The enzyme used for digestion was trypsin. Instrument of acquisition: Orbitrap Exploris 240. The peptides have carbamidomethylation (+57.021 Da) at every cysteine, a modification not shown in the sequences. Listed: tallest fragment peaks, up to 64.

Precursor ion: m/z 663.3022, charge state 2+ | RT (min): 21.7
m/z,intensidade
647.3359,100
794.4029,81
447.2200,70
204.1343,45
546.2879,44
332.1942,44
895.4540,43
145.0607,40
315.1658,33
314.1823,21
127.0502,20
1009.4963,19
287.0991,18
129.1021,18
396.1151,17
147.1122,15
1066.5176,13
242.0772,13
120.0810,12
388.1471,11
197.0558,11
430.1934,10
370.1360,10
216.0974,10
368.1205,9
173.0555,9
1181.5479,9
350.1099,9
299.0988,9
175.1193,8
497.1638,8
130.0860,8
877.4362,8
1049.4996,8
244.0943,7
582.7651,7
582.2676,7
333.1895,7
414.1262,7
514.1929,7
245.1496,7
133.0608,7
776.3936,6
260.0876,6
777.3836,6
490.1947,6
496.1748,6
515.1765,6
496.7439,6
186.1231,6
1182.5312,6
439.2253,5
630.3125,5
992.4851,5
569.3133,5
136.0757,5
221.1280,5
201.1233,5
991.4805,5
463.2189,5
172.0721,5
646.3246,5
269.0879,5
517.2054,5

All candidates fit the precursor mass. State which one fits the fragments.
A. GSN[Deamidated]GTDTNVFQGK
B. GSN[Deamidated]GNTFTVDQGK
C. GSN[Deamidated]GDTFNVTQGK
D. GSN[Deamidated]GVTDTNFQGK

Best fit: B

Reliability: 99%
Annotated peaks:
  647.3359 y6
  794.4029 y7
  447.2200 y4
  204.1343 y2
  546.2879 y5
  332.1942 y3
  895.4540 y8
  145.0607 b2
  315.1658 y3-NH3
  314.1823 y3-H2O
  127.0502 b2-H2O
  1009.4963 y9
  287.0991 int(N[Deamidated]GN)
  129.1021 y1-H2O
  147.1122 y1
  1066.5176 y10
  242.0772 b3-H2O
  120.0810 Imm-F
  388.1471 int(N[Deamidated]GNT)
  430.1934 y4-NH3
  216.0974 int(NT)
  173.0555 int(N[Deamidated]G)
  1181.5479 y11
  299.0988 b4-H2O
  130.0860 y1-NH3
  877.4362 y8-H2O
  1049.4996 y10-NH3
  244.0943 int(DQ)
  582.7651 y11-NH3++
  582.2676 y11-H2O++
  414.1262 b5-NH3
  514.1929 b6-H2O
  776.3936 y7-H2O
  260.0876 b3
  777.3836 y7-NH3
  515.1765 b6-NH3
  186.1231 y2-H2O
  439.2253 y8-H2O++
  630.3125 y6-NH3
  992.4851 y9-H2O iso1
  201.1233 int(TV)
  991.4805 y9-H2O
  463.2189 int(FTVD)
  172.0721 int(GN)